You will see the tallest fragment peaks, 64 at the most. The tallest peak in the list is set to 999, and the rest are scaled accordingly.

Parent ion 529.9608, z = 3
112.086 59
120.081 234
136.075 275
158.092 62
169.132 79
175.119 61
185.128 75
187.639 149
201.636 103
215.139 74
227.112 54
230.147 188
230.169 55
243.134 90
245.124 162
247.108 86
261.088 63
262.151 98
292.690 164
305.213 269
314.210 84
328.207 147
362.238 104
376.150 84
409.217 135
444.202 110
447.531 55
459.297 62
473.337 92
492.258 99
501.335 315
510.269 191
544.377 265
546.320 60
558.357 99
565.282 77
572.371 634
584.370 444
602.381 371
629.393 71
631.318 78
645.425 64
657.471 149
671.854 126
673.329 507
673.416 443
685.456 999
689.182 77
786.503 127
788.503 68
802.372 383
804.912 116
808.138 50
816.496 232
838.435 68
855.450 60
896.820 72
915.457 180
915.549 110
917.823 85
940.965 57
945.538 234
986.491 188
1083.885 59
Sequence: (+304.21)-PVTALEYTFSR [confident, 99%]
PTMs: a TMTpro tag on the N-terminus
Formula: C67[13C]7H115N15[15N]2O21
Theoretical neutral mass: 1586.8629 Da
Share of listed intensity explained: 49%
Cleavages seen: 9 of 10
Precursor neutral mass: 1586.861 Da
Residues the ladder does not order: P1-V2
Fragment assignments:
* 175.119 = y1
* 262.151 = y2
* 409.217 = y3
* 510.269 = y4
* 673.329 = y5
* 802.372 = y6
* 915.457 = y7
* 986.491 = y8
* 501.335 = b2
* 602.381 = b3
* 673.416 = b4
* 786.503 = b5
* 915.549 = b6
* 158.092 = y1-NH3
* 245.124 = y2-NH3
* 492.258 = y4-H2O
* 584.370 = b3-H2O
* 473.337 = a2
* 645.425 = a4
* 185.128 = internal-AL
* 215.139 = internal-LE-CO
* 243.134 = internal-LE
* 112.086 = imm(R-NH3)
* 120.081 = imm(F)
* 136.075 = imm(Y)
* 305.213 = tag ion

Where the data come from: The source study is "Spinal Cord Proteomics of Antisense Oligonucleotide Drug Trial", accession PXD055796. Source organism: Homo sapiens. Sample details: run type: fraction series; material: spinal cord tissue; extract: high-pH reversed-phase peptide fraction; fraction: 05. Cleavage enzyme: trypsin. Peptides were fragmented with HCD and the spectra were recorded on Orbitrap Astral.